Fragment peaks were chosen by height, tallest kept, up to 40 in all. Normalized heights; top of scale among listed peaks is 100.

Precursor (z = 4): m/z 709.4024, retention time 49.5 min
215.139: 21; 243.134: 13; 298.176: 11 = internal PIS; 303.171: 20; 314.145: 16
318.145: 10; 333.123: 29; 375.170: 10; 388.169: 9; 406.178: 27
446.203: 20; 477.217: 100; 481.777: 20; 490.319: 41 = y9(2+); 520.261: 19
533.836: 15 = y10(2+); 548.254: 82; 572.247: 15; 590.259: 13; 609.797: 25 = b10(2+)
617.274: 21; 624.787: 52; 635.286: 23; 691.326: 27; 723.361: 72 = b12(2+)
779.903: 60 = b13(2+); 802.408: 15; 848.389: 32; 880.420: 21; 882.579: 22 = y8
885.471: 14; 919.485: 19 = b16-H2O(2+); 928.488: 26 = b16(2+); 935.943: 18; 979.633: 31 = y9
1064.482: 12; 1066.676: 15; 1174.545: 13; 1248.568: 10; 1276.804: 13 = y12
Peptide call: RRLDSENSPYLNLPISPPAKKPLTK (probable)
Backbone bonds with an ion: 6 of 24; Species: Mus musculus; Stretches of unproven order: R1-Y10, L11-N12, P14-I15, P18-K25

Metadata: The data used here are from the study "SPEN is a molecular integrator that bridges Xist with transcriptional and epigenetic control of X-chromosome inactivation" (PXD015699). Biological source: Mus musculus. Recorded for this sample: material: nuclear extract; extract: GFP-trap immunoprecipitate. Protease used: trypsin. Fragmentation by HCD; spectra measured on Q Exactive HF-X.